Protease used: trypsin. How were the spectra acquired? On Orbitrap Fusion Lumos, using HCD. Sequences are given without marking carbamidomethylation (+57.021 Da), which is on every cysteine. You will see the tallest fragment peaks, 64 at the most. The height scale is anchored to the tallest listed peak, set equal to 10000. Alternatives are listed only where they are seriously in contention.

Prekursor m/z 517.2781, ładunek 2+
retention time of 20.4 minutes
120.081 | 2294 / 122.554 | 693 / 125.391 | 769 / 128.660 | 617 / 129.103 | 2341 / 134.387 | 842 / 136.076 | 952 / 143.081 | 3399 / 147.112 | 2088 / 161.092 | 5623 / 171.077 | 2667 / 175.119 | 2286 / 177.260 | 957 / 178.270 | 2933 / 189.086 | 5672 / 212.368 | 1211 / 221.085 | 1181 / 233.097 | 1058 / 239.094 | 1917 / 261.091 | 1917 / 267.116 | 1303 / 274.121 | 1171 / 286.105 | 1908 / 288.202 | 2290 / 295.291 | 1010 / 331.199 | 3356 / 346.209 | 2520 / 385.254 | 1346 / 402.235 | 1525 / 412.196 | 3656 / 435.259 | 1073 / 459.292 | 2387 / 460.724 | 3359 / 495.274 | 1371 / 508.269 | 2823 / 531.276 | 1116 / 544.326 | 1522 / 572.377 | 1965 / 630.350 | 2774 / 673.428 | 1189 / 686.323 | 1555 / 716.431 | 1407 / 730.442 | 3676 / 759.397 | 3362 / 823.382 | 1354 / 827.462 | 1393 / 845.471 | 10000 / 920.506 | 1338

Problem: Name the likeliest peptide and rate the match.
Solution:
- STDGTILAQK (0.99)

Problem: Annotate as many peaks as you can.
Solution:
- 147.112: y1
- 346.209: y3
- 459.292: y4
- 572.377: y5
- 673.428: y6
- 730.442: y7
- 845.471: y8
- 189.086: b2
- 759.397: b8
- 129.103: y1-H2O
- 827.462: y8-H2O
- 171.077: b2-H2O
- 286.105: b3-H2O
- 161.092: a2
- 508.269: precursor-H2O²⁺

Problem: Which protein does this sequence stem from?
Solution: Metabotropic glycine receptor (Gpr158, Q8C419), residues 64 to 73.

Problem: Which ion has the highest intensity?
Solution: That's y8 at m/z 845.471, in other words the last 8 residues (DGTILAQK), charge 1+.